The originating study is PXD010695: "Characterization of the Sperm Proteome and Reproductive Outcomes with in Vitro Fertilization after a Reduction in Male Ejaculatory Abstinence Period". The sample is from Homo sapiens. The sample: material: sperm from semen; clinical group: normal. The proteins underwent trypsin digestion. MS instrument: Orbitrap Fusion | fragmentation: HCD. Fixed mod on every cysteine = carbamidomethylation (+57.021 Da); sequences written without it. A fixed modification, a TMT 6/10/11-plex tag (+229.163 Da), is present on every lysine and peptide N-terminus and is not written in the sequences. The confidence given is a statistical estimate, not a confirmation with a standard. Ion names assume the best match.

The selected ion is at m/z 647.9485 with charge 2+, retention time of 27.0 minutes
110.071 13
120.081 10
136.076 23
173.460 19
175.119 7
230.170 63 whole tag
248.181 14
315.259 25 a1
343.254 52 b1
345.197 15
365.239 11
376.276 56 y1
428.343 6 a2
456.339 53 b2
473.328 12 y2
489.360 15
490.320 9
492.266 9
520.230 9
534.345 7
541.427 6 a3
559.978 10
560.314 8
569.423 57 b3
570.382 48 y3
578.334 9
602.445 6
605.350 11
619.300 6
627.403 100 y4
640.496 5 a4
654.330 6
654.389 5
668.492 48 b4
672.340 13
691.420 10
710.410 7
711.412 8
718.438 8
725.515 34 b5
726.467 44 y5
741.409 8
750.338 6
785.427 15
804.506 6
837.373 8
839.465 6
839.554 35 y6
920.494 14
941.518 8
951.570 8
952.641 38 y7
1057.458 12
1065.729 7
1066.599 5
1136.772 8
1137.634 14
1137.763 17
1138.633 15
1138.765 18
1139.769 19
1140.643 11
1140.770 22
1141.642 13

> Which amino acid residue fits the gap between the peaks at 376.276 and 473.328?
With a residue mass of 97.053, proline (P) matches the gap of 97.052.

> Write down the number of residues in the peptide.
It has 8 residues.

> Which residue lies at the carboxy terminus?
The residue is lysine (K).

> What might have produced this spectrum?
IIIVGPPK
Match probability: 99%